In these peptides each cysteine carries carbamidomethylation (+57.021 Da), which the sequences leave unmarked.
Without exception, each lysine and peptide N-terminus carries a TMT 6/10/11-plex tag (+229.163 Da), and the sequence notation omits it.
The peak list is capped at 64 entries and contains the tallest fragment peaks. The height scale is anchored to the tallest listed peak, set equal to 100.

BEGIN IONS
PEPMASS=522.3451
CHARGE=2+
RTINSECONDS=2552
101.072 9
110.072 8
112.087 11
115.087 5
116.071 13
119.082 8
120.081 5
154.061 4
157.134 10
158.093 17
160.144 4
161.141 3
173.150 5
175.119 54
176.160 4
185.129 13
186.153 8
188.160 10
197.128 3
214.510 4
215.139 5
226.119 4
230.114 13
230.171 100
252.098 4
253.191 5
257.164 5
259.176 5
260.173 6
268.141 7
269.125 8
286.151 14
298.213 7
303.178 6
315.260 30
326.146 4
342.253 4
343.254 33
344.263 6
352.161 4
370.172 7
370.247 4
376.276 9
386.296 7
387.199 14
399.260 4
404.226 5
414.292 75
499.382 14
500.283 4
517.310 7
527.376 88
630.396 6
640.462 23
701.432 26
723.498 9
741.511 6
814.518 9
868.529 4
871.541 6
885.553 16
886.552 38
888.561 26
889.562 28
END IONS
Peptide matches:
  IAIITQR, 99%
Precursor error: +5.2 ppm
Matched intensity: 68%
Bond coverage: 6 of 6
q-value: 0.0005
Taxon: Mus musculus
Peak labels: y1 = 175.119, y2 = 303.178, y3 = 404.226, y4 = 517.310, y5 = 630.396, y6 = 701.432, b1 = 343.254, b2 = 414.292, b3 = 527.376, b4 = 640.462, b5 = 741.511, y1-NH3 = 158.093, y2-NH3 = 286.151, y3-NH3 = 387.199, y4-NH3 = 500.283, b5-H2O = 723.498, a1 = 315.260, a2 = 386.296, a3 = 499.382, AI-CO internal = 157.134, AI internal = 185.129, IT-H2O internal = 197.128, IT internal = 215.139, TQ internal = 230.114, AII internal = 298.213, AIIT internal = 399.260, imm Q = 101.072, imm R-NH3 = 112.087, whole tag = 230.171

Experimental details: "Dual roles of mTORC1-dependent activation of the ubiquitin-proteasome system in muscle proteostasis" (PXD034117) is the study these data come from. The origin of the sample is Mus musculus. Recorded for this sample: material: skeletal muscle. Proteins were digested with trypsin. The instrument in this experiment was Q Exactive HF.